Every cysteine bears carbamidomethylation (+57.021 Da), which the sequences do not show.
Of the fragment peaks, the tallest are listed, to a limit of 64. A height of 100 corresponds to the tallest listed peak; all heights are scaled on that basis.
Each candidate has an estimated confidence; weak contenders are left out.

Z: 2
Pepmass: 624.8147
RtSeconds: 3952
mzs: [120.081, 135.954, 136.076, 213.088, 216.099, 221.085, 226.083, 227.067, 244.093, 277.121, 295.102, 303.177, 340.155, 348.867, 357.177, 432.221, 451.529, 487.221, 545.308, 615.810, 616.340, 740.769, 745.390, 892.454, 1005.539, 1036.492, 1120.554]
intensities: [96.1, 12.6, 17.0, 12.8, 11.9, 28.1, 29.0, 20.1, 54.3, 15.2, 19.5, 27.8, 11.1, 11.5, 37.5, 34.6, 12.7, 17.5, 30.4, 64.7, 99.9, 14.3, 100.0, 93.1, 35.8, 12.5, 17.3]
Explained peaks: y3 at 303.18, y4 at 432.22, y5 at 545.31, y6 at 616.34, y7 at 745.39, y8 at 892.45, y9 at 1005.54, y10 at 1120.55, b2 at 244.09, b3 at 357.18, b2-H2O at 226.08, b2-NH3 at 227.07, b3-NH3 at 340.16, b4-NH3 at 487.22, a2 at 216.10, prec-H2O++ at 615.81, FE internal at 277.12, F immonium at 120.08
Proposed sequence: QDLFEAIEAGR - 99%
PTMs: none
Monoisotopic mass: 1247.6146 Da
Error: +0.2 ppm
Protein: Catalase B (catB, Q877A8)
Species: Aspergillus oryzae
Precursor neutral mass: 1247.615 Da
Residues the ladder does not order: A9-R11

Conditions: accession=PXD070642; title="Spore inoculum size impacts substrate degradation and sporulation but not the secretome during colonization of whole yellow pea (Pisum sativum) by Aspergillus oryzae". The study covers Lathyrus oleraceus and Aspergillus oryzae RIB40. Experimental condition: material: aqueous extract of colonized pea; time: 7 days; medium: whole yellow pea (solid-state fermentation). Proteins were subjected to digestion with trypsin. The data come from Orbitrap Exploris 480.